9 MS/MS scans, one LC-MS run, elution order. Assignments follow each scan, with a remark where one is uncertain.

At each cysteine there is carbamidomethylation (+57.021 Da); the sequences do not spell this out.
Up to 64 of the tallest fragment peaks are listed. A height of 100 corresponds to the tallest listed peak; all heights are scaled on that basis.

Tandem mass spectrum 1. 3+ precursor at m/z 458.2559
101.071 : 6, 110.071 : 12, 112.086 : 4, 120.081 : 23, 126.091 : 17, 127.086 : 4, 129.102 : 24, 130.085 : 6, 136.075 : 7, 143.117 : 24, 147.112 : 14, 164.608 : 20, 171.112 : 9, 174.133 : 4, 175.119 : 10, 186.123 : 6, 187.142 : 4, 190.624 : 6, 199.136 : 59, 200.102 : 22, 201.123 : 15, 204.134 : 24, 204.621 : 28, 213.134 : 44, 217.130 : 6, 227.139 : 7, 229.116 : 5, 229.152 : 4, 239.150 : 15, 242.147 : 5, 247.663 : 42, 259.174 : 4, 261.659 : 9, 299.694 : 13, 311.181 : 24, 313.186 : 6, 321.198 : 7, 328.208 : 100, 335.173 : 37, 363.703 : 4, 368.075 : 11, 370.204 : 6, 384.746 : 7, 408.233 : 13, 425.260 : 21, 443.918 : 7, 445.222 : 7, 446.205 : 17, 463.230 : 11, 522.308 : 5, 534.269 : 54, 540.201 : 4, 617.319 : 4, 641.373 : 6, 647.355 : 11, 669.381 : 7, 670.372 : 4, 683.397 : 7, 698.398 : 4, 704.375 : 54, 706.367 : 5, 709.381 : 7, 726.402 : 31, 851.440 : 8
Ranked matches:
* RK[+43.0058]PPFGIAQMGK: more likely than not, 75%
* [+43.0058]-RKPPFGIAQMGK: less likely, 15%
Localization is not certain.
Annotated peaks (first sequence):
101.071 : 6 Q immonium, 110.071 : 12 none, 112.086 : 4 R-NH3 immonium, 120.081 : 23 F immonium, 126.091 : 17 none, 127.086 : 4 none, 129.102 : 24 y1-H2O, 130.085 : 6 y1-NH3, 136.075 : 7 none, 143.117 : 24 GI-CO internal, 147.112 : 14 y1, 164.608 : 20 b2++, 171.112 : 9 GI internal, 174.133 : 4 none, 175.119 : 10 none, 186.123 : 6 y2-H2O, 187.142 : 4 none, 190.624 : 6 none, 199.136 : 59 none, 200.102 : 22 AQ internal, 201.123 : 15 none, 204.134 : 24 y2, 204.621 : 28 b3-NH3++, 213.134 : 44 b3++, 217.130 : 6 none, 227.139 : 7 none, 229.116 : 5 none, 229.152 : 4 none, 239.150 : 15 none, 242.147 : 5 GIA internal, 247.663 : 42 none, 259.174 : 4 none, 261.659 : 9 b4++, 299.694 : 13 none, 311.181 : 24 b2-NH3, 313.186 : 6 IAQ internal, 321.198 : 7 none, 328.208 : 100 b2, 335.173 : 37 y3, 363.703 : 4 b6++, 368.075 : 11 none, 370.204 : 6 GIAQ internal, 384.746 : 7 none, 408.233 : 13 b3-NH3, 425.260 : 21 b3, 443.918 : 7 none, 445.222 : 7 y4-H2O, 446.205 : 17 y4-NH3, 463.230 : 11 y4, 522.308 : 5 b4, 534.269 : 54 y5, 540.201 : 4 none, 617.319 : 4 none, 641.373 : 6 none, 647.355 : 11 y6, 669.381 : 7 b5, 670.372 : 4 none, 683.397 : 7 none, 698.398 : 4 none, 704.375 : 54 y7, 706.367 : 5 none, 709.381 : 7 b6-NH3, 726.402 : 31 b6, 851.440 : 8 y8

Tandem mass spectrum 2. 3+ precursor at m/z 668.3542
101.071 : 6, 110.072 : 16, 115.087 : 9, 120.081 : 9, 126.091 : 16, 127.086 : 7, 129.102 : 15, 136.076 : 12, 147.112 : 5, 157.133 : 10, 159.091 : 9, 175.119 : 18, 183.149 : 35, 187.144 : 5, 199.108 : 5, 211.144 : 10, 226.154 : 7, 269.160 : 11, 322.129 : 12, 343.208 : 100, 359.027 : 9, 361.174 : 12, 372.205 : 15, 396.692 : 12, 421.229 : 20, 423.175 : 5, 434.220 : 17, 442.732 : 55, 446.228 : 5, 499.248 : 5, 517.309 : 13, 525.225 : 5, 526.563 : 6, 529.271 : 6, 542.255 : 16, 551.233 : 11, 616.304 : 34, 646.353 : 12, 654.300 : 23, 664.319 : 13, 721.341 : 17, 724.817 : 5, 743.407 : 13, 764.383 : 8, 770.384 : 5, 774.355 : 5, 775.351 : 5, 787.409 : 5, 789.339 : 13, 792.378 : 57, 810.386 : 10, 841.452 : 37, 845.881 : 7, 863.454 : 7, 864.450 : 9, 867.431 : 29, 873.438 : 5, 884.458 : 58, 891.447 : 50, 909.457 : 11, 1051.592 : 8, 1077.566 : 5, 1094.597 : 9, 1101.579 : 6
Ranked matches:
* DIAADQSAHLHTDLARLR: about even, 55%
Annotated peaks:
101.071 : 6 Q immonium, 110.072 : 16 H immonium, 115.087 : 9 none, 120.081 : 9 none, 126.091 : 16 none, 127.086 : 7 none, 129.102 : 15 none, 136.076 : 12 none, 147.112 : 5 none, 157.133 : 10 none, 159.091 : 9 none, 175.119 : 18 y1, 183.149 : 35 none, 187.144 : 5 none, 199.108 : 5 none, 211.144 : 10 none, 226.154 : 7 none, 269.160 : 11 none, 322.129 : 12 none, 343.208 : 100 none, 359.027 : 9 none, 361.174 : 12 none, 372.205 : 15 none, 396.692 : 12 none, 421.229 : 20 none, 423.175 : 5 none, 434.220 : 17 none, 442.732 : 55 none, 446.228 : 5 none, 499.248 : 5 none, 517.309 : 13 none, 525.225 : 5 none, 526.563 : 6 none, 529.271 : 6 none, 542.255 : 16 none, 551.233 : 11 none, 616.304 : 34 none, 646.353 : 12 none, 654.300 : 23 none, 664.319 : 13 none, 721.341 : 17 none, 724.817 : 5 none, 743.407 : 13 none, 764.383 : 8 none, 770.384 : 5 none, 774.355 : 5 none, 775.351 : 5 none, 787.409 : 5 none, 789.339 : 13 none, 792.378 : 57 none, 810.386 : 10 none, 841.452 : 37 none, 845.881 : 7 none, 863.454 : 7 none, 864.450 : 9 none, 867.431 : 29 none, 873.438 : 5 none, 884.458 : 58 none, 891.447 : 50 none, 909.457 : 11 none, 1051.592 : 8 none, 1077.566 : 5 none, 1094.597 : 9 none, 1101.579 : 6 none

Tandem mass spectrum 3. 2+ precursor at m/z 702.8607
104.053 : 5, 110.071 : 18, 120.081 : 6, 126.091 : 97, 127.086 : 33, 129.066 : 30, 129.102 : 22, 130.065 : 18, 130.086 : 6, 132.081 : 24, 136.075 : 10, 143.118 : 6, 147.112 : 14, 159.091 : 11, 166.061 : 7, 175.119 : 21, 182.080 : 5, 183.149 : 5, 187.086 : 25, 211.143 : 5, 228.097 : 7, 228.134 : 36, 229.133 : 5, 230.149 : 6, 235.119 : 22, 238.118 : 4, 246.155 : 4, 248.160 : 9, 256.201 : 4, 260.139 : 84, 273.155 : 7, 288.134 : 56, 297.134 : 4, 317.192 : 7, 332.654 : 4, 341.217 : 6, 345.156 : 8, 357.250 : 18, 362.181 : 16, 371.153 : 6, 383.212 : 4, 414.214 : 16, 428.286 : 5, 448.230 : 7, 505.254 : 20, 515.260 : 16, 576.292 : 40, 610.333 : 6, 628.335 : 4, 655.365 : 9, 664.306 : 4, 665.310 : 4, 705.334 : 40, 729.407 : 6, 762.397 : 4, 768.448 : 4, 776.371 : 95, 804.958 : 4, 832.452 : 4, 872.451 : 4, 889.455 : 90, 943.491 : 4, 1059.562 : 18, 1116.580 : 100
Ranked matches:
* TWGK[+42.0106]LAEAGMAAR picked at isotope +1: almost certain, 99%
Calculated monoisotopic mass: 1402.7027 Da
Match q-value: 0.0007
Annotated peaks:
104.053 : 5 M immonium, 110.071 : 18 none, 120.081 : 6 none, 126.091 : 97 K(ac)-NH3 immonium, 127.086 : 33 none, 129.066 : 30 AG internal, 129.102 : 22 none, 130.065 : 18 none, 130.086 : 6 none, 132.081 : 24 none, 136.075 : 10 none, 143.118 : 6 K(ac) immonium, 147.112 : 14 none, 159.091 : 11 W immonium, 166.061 : 7 none, 175.119 : 21 y1, 182.080 : 5 none, 183.149 : 5 none, 187.086 : 25 none, 211.143 : 5 none, 228.097 : 7 none, 228.134 : 36 GK[+42.0106] internal, 229.133 : 5 none, 230.149 : 6 none, 235.119 : 22 none, 238.118 : 4 none, 246.155 : 4 y2, 248.160 : 9 none, 256.201 : 4 none, 260.139 : 84 a2, 273.155 : 7 none, 288.134 : 56 b2, 297.134 : 4 none, 317.192 : 7 y3, 332.654 : 4 none, 341.217 : 6 GK[+42.0106]L internal, 345.156 : 8 b3, 357.250 : 18 none, 362.181 : 16 none, 371.153 : 6 none, 383.212 : 4 none, 414.214 : 16 WGK[+42.0106] internal, 428.286 : 5 none, 448.230 : 7 y4, 505.254 : 20 y5, 515.260 : 16 b4, 576.292 : 40 y6, 610.333 : 6 b5-H2O, 628.335 : 4 none, 655.365 : 9 none, 664.306 : 4 none, 665.310 : 4 none, 705.334 : 40 y7, 729.407 : 6 none, 762.397 : 4 none, 768.448 : 4 none, 776.371 : 95 y8, 804.958 : 4 none, 832.452 : 4 none, 872.451 : 4 none, 889.455 : 90 y9, 943.491 : 4 none, 1059.562 : 18 y10, 1116.580 : 100 y11

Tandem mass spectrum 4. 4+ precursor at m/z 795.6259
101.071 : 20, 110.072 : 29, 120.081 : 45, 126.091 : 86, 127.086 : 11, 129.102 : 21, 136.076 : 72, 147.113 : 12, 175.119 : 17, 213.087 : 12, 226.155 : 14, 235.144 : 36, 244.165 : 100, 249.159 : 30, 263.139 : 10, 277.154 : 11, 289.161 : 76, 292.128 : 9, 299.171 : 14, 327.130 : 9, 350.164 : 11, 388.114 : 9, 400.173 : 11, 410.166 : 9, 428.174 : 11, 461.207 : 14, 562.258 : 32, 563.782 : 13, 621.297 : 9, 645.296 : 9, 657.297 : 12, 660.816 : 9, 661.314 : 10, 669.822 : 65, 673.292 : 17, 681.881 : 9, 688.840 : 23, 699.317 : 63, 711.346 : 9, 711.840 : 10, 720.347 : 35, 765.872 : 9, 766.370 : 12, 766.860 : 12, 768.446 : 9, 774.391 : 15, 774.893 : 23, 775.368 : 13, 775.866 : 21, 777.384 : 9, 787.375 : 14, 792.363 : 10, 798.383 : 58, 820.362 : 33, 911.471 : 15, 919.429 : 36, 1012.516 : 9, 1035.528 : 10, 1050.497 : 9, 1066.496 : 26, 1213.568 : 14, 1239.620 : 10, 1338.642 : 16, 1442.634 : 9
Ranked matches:
* VYSDAHFVFFNN[+0.9840]K[+42.0106]QTPDNTIVHTGDNR: about even, 50%
* VYSDAHFVFFN[+0.9840]NK[+42.0106]QTPDNTIVHTGDNR: less likely, 35%
Annotated peaks (first sequence):
101.071 : 20 Q immonium, 110.072 : 29 H immonium, 120.081 : 45 F immonium, 126.091 : 86 K(ac)-NH3 immonium, 127.086 : 11 none, 129.102 : 21 none, 136.076 : 72 Y immonium, 147.113 : 12 none, 175.119 : 17 y1, 213.087 : 12 PD internal, 226.155 : 14 none, 235.144 : 36 a2, 244.165 : 100 none, 249.159 : 30 none, 263.139 : 10 b2, 277.154 : 11 none, 289.161 : 76 y2, 292.128 : 9 none, 299.171 : 14 K[+42.0106]Q internal, 327.130 : 9 PDN internal, 350.164 : 11 y6++, 388.114 : 9 none, 400.173 : 11 none, 410.166 : 9 none, 428.174 : 11 TPDN internal, 461.207 : 14 y4, 562.258 : 32 y5, 563.782 : 13 y10++, 621.297 : 9 y11++, 645.296 : 9 a6, 657.297 : 12 none, 660.816 : 9 y12-H2O++, 661.314 : 10 y12-NH3++, 669.822 : 65 y12++, 673.292 : 17 b6, 681.881 : 9 none, 688.840 : 23 none, 699.317 : 63 y6, 711.346 : 9 y13-H2O++, 711.840 : 10 y13-NH3++, 720.347 : 35 y13++, 765.872 : 9 none, 766.370 : 12 none, 766.860 : 12 none, 768.446 : 9 none, 774.391 : 15 none, 774.893 : 23 none, 775.368 : 13 y14-H2O++, 775.866 : 21 y14-NH3++, 777.384 : 9 none, 787.375 : 14 y20+++, 792.363 : 10 a7, 798.383 : 58 y7, 820.362 : 33 b7, 911.471 : 15 y8, 919.429 : 36 b8, 1012.516 : 9 y9, 1035.528 : 10 none, 1050.497 : 9 none, 1066.496 : 26 b9, 1213.568 : 14 b10, 1239.620 : 10 none, 1338.642 : 16 y12, 1442.634 : 9 b12

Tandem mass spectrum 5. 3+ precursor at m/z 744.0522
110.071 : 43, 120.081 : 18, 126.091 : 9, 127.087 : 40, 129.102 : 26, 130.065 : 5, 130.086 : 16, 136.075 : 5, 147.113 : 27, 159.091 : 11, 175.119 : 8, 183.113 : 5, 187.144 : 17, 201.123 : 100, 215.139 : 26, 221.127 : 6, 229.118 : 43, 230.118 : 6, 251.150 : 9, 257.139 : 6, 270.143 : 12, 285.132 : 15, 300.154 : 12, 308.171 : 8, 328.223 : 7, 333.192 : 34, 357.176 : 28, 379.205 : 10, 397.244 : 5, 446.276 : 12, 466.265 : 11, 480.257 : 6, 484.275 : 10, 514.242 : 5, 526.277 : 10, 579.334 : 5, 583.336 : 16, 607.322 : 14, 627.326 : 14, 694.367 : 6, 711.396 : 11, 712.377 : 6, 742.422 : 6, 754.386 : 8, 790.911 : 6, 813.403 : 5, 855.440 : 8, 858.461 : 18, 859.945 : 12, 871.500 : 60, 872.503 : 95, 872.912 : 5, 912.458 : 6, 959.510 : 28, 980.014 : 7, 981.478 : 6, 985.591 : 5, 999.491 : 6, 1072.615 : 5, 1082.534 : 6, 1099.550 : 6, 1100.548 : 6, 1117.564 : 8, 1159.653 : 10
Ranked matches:
* DLAGIHFTGSTK[+42.0106]TFQHLWK picked at isotope +1: almost certain, 99%
Calculated monoisotopic mass: 2228.1378 Da
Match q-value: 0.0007
Annotated peaks:
110.071 : 43 H immonium, 120.081 : 18 F immonium, 126.091 : 9 K(ac)-NH3 immonium, 127.087 : 40 none, 129.102 : 26 y1-H2O, 130.065 : 5 none, 130.086 : 16 y1-NH3, 136.075 : 5 none, 147.113 : 27 y1, 159.091 : 11 W immonium, 175.119 : 8 none, 183.113 : 5 none, 187.144 : 17 none, 201.123 : 100 a2, 215.139 : 26 none, 221.127 : 6 none, 229.118 : 43 b2, 230.118 : 6 none, 251.150 : 9 IH internal, 257.139 : 6 HF-CO internal, 270.143 : 12 none, 285.132 : 15 HF internal, 300.154 : 12 b3, 308.171 : 8 GIH internal, 328.223 : 7 none, 333.192 : 34 y2, 357.176 : 28 b4, 379.205 : 10 none, 397.244 : 5 none, 446.276 : 12 y3, 466.265 : 11 none, 480.257 : 6 y7++, 484.275 : 10 none, 514.242 : 5 TFQH internal, 526.277 : 10 FQHL internal, 579.334 : 5 none, 583.336 : 16 y4, 607.322 : 14 b6, 627.326 : 14 none, 694.367 : 6 y5-NH3, 711.396 : 11 y5, 712.377 : 6 none, 742.422 : 6 none, 754.386 : 8 b7, 790.911 : 6 none, 813.403 : 5 none, 855.440 : 8 b8, 858.461 : 18 y6, 859.945 : 12 none, 871.500 : 60 none, 872.503 : 95 none, 872.912 : 5 none, 912.458 : 6 b9, 959.510 : 28 y7, 980.014 : 7 none, 981.478 : 6 b10-H2O, 985.591 : 5 none, 999.491 : 6 b10, 1072.615 : 5 none, 1082.534 : 6 b11-H2O, 1099.550 : 6 none, 1100.548 : 6 b11, 1117.564 : 8 none, 1159.653 : 10 none

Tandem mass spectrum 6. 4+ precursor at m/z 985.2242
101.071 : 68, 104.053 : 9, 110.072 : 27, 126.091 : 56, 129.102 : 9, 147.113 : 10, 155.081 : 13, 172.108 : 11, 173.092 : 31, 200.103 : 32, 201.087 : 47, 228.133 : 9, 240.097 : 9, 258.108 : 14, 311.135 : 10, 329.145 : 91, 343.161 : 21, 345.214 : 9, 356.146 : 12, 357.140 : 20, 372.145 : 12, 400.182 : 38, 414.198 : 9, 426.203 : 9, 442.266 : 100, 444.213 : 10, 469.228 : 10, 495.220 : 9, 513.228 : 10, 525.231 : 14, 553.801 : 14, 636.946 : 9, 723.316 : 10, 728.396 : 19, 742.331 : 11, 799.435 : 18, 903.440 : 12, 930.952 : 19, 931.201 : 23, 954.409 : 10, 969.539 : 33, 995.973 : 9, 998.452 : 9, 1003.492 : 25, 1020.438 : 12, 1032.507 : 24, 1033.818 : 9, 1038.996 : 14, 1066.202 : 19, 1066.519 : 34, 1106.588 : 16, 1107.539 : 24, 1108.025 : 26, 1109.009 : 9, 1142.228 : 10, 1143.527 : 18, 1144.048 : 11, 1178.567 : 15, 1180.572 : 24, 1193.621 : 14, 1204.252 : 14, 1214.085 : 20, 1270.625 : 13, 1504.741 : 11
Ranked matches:
* AEQAN[+0.9840]GK[+42.0106]TSPEELIAAAHSSCFSMALSHGLAGAGTPPTK: highly likely, 90%
Calculated monoisotopic mass: 3936.8622 Da
Annotated peaks:
101.071 : 68 Q immonium, 104.053 : 9 M immonium, 110.072 : 27 H immonium, 126.091 : 56 K(ac)-NH3 immonium, 129.102 : 9 y1-H2O, 147.113 : 10 y1, 155.081 : 13 none, 172.108 : 11 QA-CO internal, 173.092 : 31 a2, 200.103 : 32 QA internal, 201.087 : 47 b2, 228.133 : 9 GK[+42.0106] internal, 240.097 : 9 EQ-H2O internal, 258.108 : 14 EQ internal, 311.135 : 10 b3-H2O, 329.145 : 91 b3, 343.161 : 21 N[+0.9840]GK[+42.0106] internal, 345.214 : 9 y3, 356.146 : 12 PEE internal, 357.140 : 20 none, 372.145 : 12 none, 400.182 : 38 b4, 414.198 : 9 AN[+0.9840]GK[+42.0106] internal, 426.203 : 9 none, 442.266 : 100 y4, 444.213 : 10 N[+0.9840]GK[+42.0106]T internal, 469.228 : 10 PEEL internal, 495.220 : 9 none, 513.228 : 10 none, 525.231 : 14 none, 553.801 : 14 y12++, 636.946 : 9 none, 723.316 : 10 none, 728.396 : 19 y8, 742.331 : 11 b7, 799.435 : 18 y9, 903.440 : 12 none, 930.952 : 19 none, 931.201 : 23 none, 954.409 : 10 none, 969.539 : 33 y11, 995.973 : 9 none, 998.452 : 9 none, 1003.492 : 25 y30+++, 1020.438 : 12 none, 1032.507 : 24 y31+++, 1033.818 : 9 none, 1038.996 : 14 y21++, 1066.202 : 19 y32+++, 1066.519 : 34 none, 1106.588 : 16 y12, 1107.539 : 24 y22++, 1108.025 : 26 none, 1109.009 : 9 none, 1142.228 : 10 none, 1143.527 : 18 none, 1144.048 : 11 none, 1178.567 : 15 y24++, 1180.572 : 24 none, 1193.621 : 14 y13, 1204.252 : 14 none, 1214.085 : 20 y25++, 1270.625 : 13 y26++, 1504.741 : 11 y30++

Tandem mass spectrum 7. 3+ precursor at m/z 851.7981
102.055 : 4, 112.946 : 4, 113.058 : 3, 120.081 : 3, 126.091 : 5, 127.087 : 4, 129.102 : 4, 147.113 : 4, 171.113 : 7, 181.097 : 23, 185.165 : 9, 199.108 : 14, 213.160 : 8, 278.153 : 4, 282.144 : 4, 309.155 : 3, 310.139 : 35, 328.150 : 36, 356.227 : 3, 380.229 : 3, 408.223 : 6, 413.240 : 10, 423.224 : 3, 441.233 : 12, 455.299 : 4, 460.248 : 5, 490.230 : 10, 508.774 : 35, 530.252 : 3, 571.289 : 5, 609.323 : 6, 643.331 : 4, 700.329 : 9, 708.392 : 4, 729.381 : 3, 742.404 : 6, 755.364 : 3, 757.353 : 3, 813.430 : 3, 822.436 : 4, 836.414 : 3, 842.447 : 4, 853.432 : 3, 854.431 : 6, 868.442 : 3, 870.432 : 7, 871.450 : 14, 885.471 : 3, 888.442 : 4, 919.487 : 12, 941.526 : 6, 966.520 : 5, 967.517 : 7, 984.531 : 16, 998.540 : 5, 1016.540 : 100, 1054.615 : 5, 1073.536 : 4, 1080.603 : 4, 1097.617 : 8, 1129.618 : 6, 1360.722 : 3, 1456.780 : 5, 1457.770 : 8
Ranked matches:
* VLAK[+43.0058]TADELLPTEIPPNVYEGLK: more likely than not, 80%
Annotated peaks:
102.055 : 4 E immonium, 112.946 : 4 none, 113.058 : 3 none, 120.081 : 3 none, 126.091 : 5 none, 127.087 : 4 none, 129.102 : 4 y1-H2O, 147.113 : 4 y1, 171.113 : 7 GL internal, 181.097 : 23 PT-H2O internal, 185.165 : 9 a2, 199.108 : 14 PT internal, 213.160 : 8 b2, 278.153 : 4 none, 282.144 : 4 none, 309.155 : 3 PPN internal, 310.139 : 35 PTE-H2O internal, 328.150 : 36 PTE internal, 356.227 : 3 LAK[+43.0058] internal, 380.229 : 3 none, 408.223 : 6 PPNV internal, 413.240 : 10 none, 423.224 : 3 none, 441.233 : 12 LPTE internal, 455.299 : 4 b4, 460.248 : 5 y8++, 490.230 : 10 none, 508.774 : 35 y9++, 530.252 : 3 none, 571.289 : 5 PPNVY internal, 609.323 : 6 y5, 643.331 : 4 none, 700.329 : 9 PPNVYE internal, 708.392 : 4 y6, 729.381 : 3 none, 742.404 : 6 b7, 755.364 : 3 none, 757.353 : 3 none, 813.430 : 3 none, 822.436 : 4 y7, 836.414 : 3 none, 842.447 : 4 none, 853.432 : 3 b8-H2O, 854.431 : 6 b8-NH3, 868.442 : 3 none, 870.432 : 7 none, 871.450 : 14 b8, 885.471 : 3 none, 888.442 : 4 none, 919.487 : 12 y8, 941.526 : 6 none, 966.520 : 5 b9-H2O, 967.517 : 7 b9-NH3, 984.531 : 16 b9, 998.540 : 5 y9-H2O, 1016.540 : 100 y9, 1054.615 : 5 none, 1073.536 : 4 none, 1080.603 : 4 b10-NH3, 1097.617 : 8 b10, 1129.618 : 6 y10, 1360.722 : 3 none, 1456.780 : 5 y13, 1457.770 : 8 none

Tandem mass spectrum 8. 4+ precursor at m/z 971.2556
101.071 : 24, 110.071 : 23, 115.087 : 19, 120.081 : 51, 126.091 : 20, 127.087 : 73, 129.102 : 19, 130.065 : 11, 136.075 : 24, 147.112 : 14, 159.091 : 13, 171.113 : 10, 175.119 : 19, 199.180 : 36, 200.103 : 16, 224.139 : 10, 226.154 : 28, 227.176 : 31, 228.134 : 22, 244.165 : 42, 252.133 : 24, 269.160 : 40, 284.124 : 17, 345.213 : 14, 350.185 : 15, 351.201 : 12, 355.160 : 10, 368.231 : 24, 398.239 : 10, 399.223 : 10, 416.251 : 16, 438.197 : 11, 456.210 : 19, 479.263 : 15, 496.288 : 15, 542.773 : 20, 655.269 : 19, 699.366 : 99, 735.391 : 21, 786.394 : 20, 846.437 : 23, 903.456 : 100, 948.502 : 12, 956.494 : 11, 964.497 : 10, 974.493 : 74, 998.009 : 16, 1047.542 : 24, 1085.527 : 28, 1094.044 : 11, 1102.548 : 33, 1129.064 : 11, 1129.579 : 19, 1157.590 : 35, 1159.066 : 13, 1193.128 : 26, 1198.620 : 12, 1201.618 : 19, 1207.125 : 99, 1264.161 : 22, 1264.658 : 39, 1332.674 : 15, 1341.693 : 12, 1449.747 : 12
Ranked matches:
* LLLDGLADHWSLDGLTHHVYGVPK[+42.0106]VQAGFPADATPK picked at isotope +1: almost certain, 99%
Calculated monoisotopic mass: 3879.9948 Da
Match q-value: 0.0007
Annotated peaks:
101.071 : 24 Q immonium, 110.071 : 23 H immonium, 115.087 : 19 none, 120.081 : 51 F immonium, 126.091 : 20 K(ac)-NH3 immonium, 127.087 : 73 none, 129.102 : 19 y1-H2O, 130.065 : 11 none, 136.075 : 24 Y immonium, 147.112 : 14 y1, 159.091 : 13 W immonium, 171.113 : 10 GL internal, 175.119 : 19 none, 199.180 : 36 a2, 200.103 : 16 QA internal, 224.139 : 10 none, 226.154 : 28 y2-H2O, 227.176 : 31 b2, 228.134 : 22 VQ internal, 244.165 : 42 y2, 252.133 : 24 none, 269.160 : 40 none, 284.124 : 17 PAD internal, 345.213 : 14 y3, 350.185 : 15 y7++, 351.201 : 12 none, 355.160 : 10 PADA internal, 368.231 : 24 none, 398.239 : 10 y4-H2O, 399.223 : 10 y4-NH3, 416.251 : 16 y4, 438.197 : 11 none, 456.210 : 19 PADAT internal, 479.263 : 15 none, 496.288 : 15 none, 542.773 : 20 y11-H2O++, 655.269 : 19 none, 699.366 : 99 y7, 735.391 : 21 none, 786.394 : 20 none, 846.437 : 23 y8, 903.456 : 100 y9, 948.502 : 12 b9, 956.494 : 11 y10-H2O, 964.497 : 10 none, 974.493 : 74 y10, 998.009 : 16 b18++, 1047.542 : 24 b19++, 1085.527 : 28 y11-NH3, 1094.044 : 11 none, 1102.548 : 33 y11, 1129.064 : 11 b20++, 1129.579 : 19 none, 1157.590 : 35 b21++, 1159.066 : 13 none, 1193.128 : 26 none, 1198.620 : 12 none, 1201.618 : 19 y12, 1207.125 : 99 b22++, 1264.161 : 22 none, 1264.658 : 39 none, 1332.674 : 15 none, 1341.693 : 12 none, 1449.747 : 12 b13

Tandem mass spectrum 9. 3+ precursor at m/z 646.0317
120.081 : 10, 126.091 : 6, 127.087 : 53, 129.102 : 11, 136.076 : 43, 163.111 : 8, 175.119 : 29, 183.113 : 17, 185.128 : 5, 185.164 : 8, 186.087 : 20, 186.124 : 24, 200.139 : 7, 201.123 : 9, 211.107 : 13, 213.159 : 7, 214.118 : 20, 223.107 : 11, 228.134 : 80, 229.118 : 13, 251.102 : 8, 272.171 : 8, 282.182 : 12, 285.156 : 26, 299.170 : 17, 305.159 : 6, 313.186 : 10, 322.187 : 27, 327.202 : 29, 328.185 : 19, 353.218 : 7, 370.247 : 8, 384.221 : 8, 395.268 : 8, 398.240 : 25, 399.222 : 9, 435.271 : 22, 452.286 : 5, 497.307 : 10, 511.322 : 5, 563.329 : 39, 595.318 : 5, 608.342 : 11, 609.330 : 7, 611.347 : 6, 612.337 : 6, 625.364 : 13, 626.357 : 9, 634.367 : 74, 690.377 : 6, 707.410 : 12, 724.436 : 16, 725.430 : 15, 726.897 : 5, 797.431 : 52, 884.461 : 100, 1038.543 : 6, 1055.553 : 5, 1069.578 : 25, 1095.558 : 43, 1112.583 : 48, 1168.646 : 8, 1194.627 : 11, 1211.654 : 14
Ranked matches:
* LNVLANVVGK[+42.0106]SYAQIFR picked at isotope +2: more likely than not, 70%
* LNVLAN[+0.9840]VVGK[+42.0106]SYAQIFR picked at isotope +1: less likely, 15%
A deamidated peptide is hard to tell from a heavier isotope of the unmodified one.
Annotated peaks (first sequence):
120.081 : 10 F immonium, 126.091 : 6 K(ac)-NH3 immonium, 127.087 : 53 none, 129.102 : 11 none, 136.076 : 43 Y immonium, 163.111 : 8 none, 175.119 : 29 y1, 183.113 : 17 none, 185.128 : 5 LA internal, 185.164 : 8 VL-CO internal, 186.087 : 20 AN internal, 186.124 : 24 NV-CO internal, 200.139 : 7 a2, 201.123 : 9 none, 211.107 : 13 b2-NH3, 213.159 : 7 VL internal, 214.118 : 20 NV internal, 223.107 : 11 SY-CO internal, 228.134 : 80 b2, 229.118 : 13 none, 251.102 : 8 SY internal, 272.171 : 8 none, 282.182 : 12 none, 285.156 : 26 ANV internal, 299.170 : 17 LAN internal, 305.159 : 6 y2-NH3, 313.186 : 10 NVV internal, 322.187 : 27 y2, 327.202 : 29 b3, 328.185 : 19 none, 353.218 : 7 none, 370.247 : 8 none, 384.221 : 8 ANVV internal, 395.268 : 8 none, 398.240 : 25 NVLA internal, 399.222 : 9 y6++, 435.271 : 22 y3, 452.286 : 5 none, 497.307 : 10 none, 511.322 : 5 b5, 563.329 : 39 y4, 595.318 : 5 none, 608.342 : 11 b6-NH3, 609.330 : 7 none, 611.347 : 6 none, 612.337 : 6 none, 625.364 : 13 b6, 626.357 : 9 none, 634.367 : 74 y5, 690.377 : 6 none, 707.410 : 12 b7-NH3, 724.436 : 16 b7, 725.430 : 15 none, 726.897 : 5 none, 797.431 : 52 y6, 884.461 : 100 y7, 1038.543 : 6 none, 1055.553 : 5 none, 1069.578 : 25 none, 1095.558 : 43 none, 1112.583 : 48 none, 1168.646 : 8 none, 1194.627 : 11 none, 1211.654 : 14 none

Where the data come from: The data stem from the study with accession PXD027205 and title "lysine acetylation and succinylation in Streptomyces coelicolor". Sample from Streptomyces coelicolor. Recorded for this sample: strain: M145; material: mycelium cells; medium: TSB with 50 mM glucose; time: log phase, 2 days. For digestion, trypsin was used. Instrument = Q Exactive HF-X; fragmentation = HCD.